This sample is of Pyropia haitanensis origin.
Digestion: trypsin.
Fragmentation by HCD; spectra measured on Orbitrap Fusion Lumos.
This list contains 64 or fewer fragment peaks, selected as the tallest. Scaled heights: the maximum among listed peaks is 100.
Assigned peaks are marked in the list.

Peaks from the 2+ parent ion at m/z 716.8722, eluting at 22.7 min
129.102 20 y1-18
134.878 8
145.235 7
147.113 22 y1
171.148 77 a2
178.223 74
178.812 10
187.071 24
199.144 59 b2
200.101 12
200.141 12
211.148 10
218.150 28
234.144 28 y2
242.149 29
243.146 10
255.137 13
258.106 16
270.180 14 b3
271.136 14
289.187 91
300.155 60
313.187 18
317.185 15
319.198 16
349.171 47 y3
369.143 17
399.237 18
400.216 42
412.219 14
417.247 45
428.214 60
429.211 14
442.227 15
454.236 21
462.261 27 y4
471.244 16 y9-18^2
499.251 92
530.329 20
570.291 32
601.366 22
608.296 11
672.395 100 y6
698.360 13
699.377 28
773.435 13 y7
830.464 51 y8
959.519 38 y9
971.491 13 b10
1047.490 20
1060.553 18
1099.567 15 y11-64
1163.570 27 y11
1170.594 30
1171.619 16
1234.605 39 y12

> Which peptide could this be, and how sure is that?
1) VVAGM[Oxidation]EGTPLIDSK | 99%